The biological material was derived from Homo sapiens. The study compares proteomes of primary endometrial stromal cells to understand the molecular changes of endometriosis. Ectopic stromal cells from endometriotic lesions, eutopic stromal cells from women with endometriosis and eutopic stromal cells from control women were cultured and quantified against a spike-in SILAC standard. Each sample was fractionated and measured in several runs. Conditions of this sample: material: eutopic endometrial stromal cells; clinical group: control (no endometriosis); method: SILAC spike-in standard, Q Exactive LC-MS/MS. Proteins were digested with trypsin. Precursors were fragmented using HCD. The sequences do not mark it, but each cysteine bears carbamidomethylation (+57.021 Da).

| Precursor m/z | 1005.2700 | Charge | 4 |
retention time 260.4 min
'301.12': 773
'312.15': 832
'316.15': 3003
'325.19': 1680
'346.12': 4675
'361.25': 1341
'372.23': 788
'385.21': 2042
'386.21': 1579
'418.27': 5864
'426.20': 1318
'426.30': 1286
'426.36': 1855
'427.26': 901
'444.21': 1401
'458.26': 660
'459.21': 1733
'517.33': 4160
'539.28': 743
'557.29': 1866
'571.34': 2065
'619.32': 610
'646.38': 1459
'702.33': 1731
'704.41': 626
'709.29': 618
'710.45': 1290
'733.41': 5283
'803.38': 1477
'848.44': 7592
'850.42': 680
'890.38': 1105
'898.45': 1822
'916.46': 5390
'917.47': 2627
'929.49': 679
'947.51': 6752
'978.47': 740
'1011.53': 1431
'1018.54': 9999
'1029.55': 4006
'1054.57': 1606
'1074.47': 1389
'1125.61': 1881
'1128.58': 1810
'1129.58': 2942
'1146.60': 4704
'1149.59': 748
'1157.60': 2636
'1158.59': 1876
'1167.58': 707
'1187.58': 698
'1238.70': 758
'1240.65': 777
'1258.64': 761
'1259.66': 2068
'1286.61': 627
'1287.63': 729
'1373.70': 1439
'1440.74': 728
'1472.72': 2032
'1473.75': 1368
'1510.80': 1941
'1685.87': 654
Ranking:
- SEEIKDTILQTVDLVSQETGEKEANIQAVDSEVGLTK at M+1 - 0.80
- SEEIKDTILQTVDLVSQ(deam)ETGEKEANIQAVDSEVGLTK - 0.05
- other - 0.15
The extra dalton could be deamidation or an isotope peak.
Organism: Homo sapiens; Observed mass: 4017.051 Da (M+1 peak)
Fragment matches under the best match:
'301.12': 773 unknown
'312.15': 832 unknown
'316.15': 3003 TVD internal
'325.19': 1680 unknown
'346.12': 4675 b3
'361.25': 1341 y3
'372.23': 788 unknown
'385.21': 2042 unknown
'386.21': 1579 unknown
'418.27': 5864 y4
'426.20': 1318 unknown
'426.30': 1286 unknown
'426.36': 1855 unknown
'427.26': 901 unknown
'444.21': 1401 QTVD internal
'458.26': 660 IKDT internal
'459.21': 1733 b4
'517.33': 4160 y5
'539.28': 743 unknown
'557.29': 1866 unknown
'571.34': 2065 unknown
'619.32': 610 unknown
'646.38': 1459 y6
'702.33': 1731 b6
'704.41': 626 unknown
'709.29': 618 unknown
'710.45': 1290 unknown
'733.41': 5283 y7
'803.38': 1477 b7
'848.44': 7592 y8
'850.42': 680 unknown
'890.38': 1105 unknown
'898.45': 1822 b8-H2O
'916.46': 5390 b8
'917.47': 2627 unknown
'929.49': 679 y9-H2O
'947.51': 6752 y9
'978.47': 740 unknown
'1011.53': 1431 b9-H2O
'1018.54': 9999 y10
'1029.55': 4006 b9
'1054.57': 1606 unknown
'1074.47': 1389 unknown
'1125.61': 1881 unknown
'1128.58': 1810 y11-H2O
'1129.58': 2942 y11-NH3
'1146.60': 4704 y11
'1149.59': 748 unknown
'1157.60': 2636 b10
'1158.59': 1876 b21^2+
'1167.58': 707 b32^3+
'1187.58': 698 unknown
'1238.70': 758 unknown
'1240.65': 777 b11-H2O
'1258.64': 761 b11
'1259.66': 2068 unknown
'1286.61': 627 unknown
'1287.63': 729 unknown
'1373.70': 1439 unknown
'1440.74': 728 unknown
'1472.72': 2032 unknown
'1473.75': 1368 unknown
'1510.80': 1941 unknown
'1685.87': 654 unknown